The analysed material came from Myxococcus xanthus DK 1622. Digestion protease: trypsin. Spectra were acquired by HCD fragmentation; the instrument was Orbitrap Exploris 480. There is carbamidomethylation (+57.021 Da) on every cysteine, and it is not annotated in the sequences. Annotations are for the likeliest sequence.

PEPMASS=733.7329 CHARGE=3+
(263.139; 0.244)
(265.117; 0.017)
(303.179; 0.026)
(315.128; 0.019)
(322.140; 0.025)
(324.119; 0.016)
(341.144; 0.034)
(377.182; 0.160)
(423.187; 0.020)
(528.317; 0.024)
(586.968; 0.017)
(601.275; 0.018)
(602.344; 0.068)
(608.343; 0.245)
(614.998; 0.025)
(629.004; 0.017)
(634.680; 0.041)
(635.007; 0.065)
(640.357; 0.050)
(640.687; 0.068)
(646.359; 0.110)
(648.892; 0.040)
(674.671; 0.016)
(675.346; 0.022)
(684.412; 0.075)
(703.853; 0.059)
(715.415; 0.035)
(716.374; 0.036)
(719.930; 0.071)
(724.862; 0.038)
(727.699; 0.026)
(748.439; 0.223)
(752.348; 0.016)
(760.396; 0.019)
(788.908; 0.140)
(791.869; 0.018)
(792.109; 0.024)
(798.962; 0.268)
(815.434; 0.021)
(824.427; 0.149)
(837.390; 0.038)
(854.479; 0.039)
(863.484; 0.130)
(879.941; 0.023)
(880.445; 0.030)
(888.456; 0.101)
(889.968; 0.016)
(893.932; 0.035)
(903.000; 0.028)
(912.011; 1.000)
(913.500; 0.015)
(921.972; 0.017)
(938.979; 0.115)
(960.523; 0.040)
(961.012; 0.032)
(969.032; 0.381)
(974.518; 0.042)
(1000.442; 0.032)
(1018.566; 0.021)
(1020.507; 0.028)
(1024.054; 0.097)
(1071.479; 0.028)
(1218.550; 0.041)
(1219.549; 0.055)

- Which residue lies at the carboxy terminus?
  Arginine, written R.

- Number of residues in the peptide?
  21 residues in total.

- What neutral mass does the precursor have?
  The expression (m/z − 1.00728) × 3 evaluates to 2198.177 Da.

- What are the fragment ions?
  263.139 [b2]; 341.144 [internal-NPE]; 377.182 [b3]; 528.317 [y10(2+)]; 608.343 [y18(3+)]; 646.359 [y19(3+)]; 648.892 [y12(2+)]; 684.412 [y13(2+)]; 715.415 [y7]; 719.930 [y14(2+)]; 748.439 [y15(2+)]; 798.962 [y16(2+)]; 854.479 [y8-NH3]; 863.484 [y17(2+)]; 903.000 [y18-H2O(2+)]; 912.011 [y18(2+)]; 960.523 [b19-H2O(2+)]; 961.012 [b19-NH3(2+)]; 969.032 [y19(2+)]; 1018.566 [y20(2+)]

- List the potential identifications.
  YVNPETGAAQLALRPATLASR [confident, 99%]